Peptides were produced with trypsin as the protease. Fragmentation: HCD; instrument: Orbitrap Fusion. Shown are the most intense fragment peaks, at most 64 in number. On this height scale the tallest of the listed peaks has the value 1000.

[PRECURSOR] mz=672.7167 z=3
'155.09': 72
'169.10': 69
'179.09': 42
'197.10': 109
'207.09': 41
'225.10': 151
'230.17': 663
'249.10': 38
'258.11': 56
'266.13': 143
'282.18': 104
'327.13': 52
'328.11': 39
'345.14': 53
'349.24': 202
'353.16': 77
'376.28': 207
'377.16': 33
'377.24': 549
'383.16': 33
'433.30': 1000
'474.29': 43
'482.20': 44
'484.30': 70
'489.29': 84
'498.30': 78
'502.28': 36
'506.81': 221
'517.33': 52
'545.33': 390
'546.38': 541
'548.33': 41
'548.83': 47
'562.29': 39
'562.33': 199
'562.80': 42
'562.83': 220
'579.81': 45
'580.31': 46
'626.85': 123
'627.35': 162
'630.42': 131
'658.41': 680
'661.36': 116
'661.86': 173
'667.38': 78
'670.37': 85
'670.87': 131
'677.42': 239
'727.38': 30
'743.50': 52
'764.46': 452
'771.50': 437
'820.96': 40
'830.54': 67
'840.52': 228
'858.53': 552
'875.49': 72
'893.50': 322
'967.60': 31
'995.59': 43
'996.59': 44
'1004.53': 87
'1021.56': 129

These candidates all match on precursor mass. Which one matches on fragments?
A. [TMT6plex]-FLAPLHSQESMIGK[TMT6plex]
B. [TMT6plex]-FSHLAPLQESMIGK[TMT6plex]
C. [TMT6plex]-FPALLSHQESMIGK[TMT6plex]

Answer: C, [TMT6plex]-FPALLSHQESMIGK[TMT6plex]. b and y ion matches: 15 for A, 13 for B and 19 for C.

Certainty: very strong
Explained peaks: 376.28 -> y(1), 433.30 -> y(2), 546.38 -> y(3), 677.42 -> y(4), 764.46 -> y(5), 893.50 -> y(6), 1021.56 -> y(7), 579.81 -> y(8)^2, 377.24 -> b(1), 474.29 -> b(2), 545.33 -> b(3), 658.41 -> b(4), 771.50 -> b(5), 858.53 -> b(6), 995.59 -> b(7), 498.30 -> b(7)^2, 562.33 -> b(8)^2, 626.85 -> b(9)^2, 670.37 -> b(10)^2, 875.49 -> y(6)-H2O, 1004.53 -> y(7)-NH3, 502.28 -> y(7)-H2O^2, 670.87 -> y(10)-H2O^2, 840.52 -> b(6)-H2O, 489.29 -> b(7)-H2O^2, 661.36 -> b(10)-H2O^2, 349.24 -> a(1), 517.33 -> a(3), 630.42 -> a(4), 743.50 -> a(5), 830.54 -> a(6), 967.60 -> a(7), 169.10 -> internal-PA, 197.10 -> internal-SH-CO, 207.09 -> internal-SH-H2O, 225.10 -> internal-SH, 258.11 -> internal-QE, 266.13 -> internal-HQ, 282.18 -> internal-PAL, 327.13 -> internal-QES-H2O, 345.14 -> internal-QES, 353.16 -> internal-SHQ, 482.20 -> internal-SHQE, 230.17 -> whole tag, 562.83 -> b(8)^2 13C, 580.31 -> y(8)^2 13C, 627.35 -> b(9)^2 13C, 661.86 -> b(10)-H2O^2 13C, 996.59 -> b(7) 13C